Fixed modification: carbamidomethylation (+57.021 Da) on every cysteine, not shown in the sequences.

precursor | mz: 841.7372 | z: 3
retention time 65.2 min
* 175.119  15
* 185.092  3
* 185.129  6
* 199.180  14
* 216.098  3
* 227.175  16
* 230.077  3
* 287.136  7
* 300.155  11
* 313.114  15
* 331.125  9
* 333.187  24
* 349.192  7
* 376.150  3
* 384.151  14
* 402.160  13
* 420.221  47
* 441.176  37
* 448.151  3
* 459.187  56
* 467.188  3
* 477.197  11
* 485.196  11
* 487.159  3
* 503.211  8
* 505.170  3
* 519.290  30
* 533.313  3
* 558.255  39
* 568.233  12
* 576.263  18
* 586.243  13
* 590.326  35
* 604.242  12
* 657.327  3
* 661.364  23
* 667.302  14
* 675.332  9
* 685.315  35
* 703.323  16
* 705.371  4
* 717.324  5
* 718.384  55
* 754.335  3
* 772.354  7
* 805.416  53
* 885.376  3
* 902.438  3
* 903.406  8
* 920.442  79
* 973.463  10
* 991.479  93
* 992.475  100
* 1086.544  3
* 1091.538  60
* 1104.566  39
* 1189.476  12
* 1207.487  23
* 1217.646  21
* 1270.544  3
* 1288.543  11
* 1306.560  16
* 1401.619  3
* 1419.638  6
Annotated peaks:
mz,ion
175.12,y1 +R
333.19,y3 +GT
420.22,y4 +S
519.29,y5 +V
590.33,y6 +A
661.36,y7 +A
718.38,y8 +G
805.42,y9 +S
920.44,y10 +D
991.48,y11 +A
1104.57,y12 +L
1217.65,y13 +L
230.08,b3 +N[Deamidated]GG
331.13,b4 +T
402.16,b5 +A
503.21,b6 +T
703.32,b8 +TV
1207.49,b14
1306.56,b15 +V
1419.64,b16 +L
902.44,y10-18
903.41,y10-17
973.46,y11-18
1086.54,y12-18
313.11,b4-18
384.15,b5-18
485.20,b6-18
586.24,b7-18
685.32,b8-18
772.35,b9-18
1189.48,b14-18
1288.54,b15-18
1401.62,b16-18
675.33,a8
185.13,int. LA
199.18,int. LL-28
216.10,int. GGT
227.18,int. LL
287.14,int. GGTA
300.16,int. LAD
992.48,y11 M+1
Top hit: N[Deamidated]GGTATTVSMGN[Deamidated]GGVLLADSGAAVSGTR
Certainty: 0.99
Also possible: none close
PTMs: deamidation on N1 and deamidation on N12
Elemental formula: C101H171N31O42S
Mass error: -0.8 ppm
Intensity explained: 75%

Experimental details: Organism: Escherichia coli. Sample conditions: run type: fraction series; material: cells; pool: peptides of all growth temperatures (37°C and 42°C); extract: high pH reversed-phase peptide fraction. The enzyme used for digestion was trypsin. Instrument | Q Exactive.